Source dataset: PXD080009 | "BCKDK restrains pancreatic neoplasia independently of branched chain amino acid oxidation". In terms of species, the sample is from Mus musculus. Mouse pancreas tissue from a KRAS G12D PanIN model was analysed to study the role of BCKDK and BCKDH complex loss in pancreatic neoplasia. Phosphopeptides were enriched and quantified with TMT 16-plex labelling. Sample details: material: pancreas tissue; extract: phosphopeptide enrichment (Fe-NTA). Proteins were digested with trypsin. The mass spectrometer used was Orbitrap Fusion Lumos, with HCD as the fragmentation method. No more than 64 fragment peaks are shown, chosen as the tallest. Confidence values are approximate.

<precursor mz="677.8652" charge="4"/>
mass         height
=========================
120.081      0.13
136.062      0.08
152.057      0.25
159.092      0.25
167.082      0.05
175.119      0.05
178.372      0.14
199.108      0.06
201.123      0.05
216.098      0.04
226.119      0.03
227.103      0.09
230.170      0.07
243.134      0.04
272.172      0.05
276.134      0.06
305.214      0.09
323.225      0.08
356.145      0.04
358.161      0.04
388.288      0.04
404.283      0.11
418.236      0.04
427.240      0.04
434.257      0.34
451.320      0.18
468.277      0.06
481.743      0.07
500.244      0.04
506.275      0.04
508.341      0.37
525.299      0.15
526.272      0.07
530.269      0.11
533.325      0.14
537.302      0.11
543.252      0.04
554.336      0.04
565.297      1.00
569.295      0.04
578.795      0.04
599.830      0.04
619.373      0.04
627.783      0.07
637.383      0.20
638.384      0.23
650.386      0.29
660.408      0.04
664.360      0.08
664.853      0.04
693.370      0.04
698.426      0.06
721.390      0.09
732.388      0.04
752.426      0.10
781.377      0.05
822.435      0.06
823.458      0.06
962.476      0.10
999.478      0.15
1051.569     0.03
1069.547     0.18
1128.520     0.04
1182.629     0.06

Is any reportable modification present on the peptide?
Yes, list a TMTpro tag on the N-terminus and a TMTpro tag on K18.

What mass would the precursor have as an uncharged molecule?
It comes to 2707.432 Da, via (m/z − 1.00728) × 4.

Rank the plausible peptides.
{"(tmtpro)-YGINTTDIFQTVDLWEGK(tmtpro)": "99%"}

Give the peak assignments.
y1 +K(tmtpro) at 451.320 | y2 +G at 508.341 | y3 +E at 637.383 | y4 +W at 823.458 | y6 +DL at 1051.569 | b1 +(tmtpro)-Y at 468.277 | b2 +G at 525.299 | b3 +I at 638.384 | b4 +N at 752.426 | b7 +TTD at 1069.547 | b8 +I at 1182.629 | y3-H2O at 619.373 | immonium F at 120.081 | immonium W at 159.092 | cleaved tag at 305.214

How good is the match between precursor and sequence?
Calc. m/z 677.8661, error -1.4 ppm.

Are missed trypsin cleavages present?
No, none.

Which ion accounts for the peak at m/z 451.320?
At m/z 451.320: y1, corresponding to the last residue (K), charge 1+.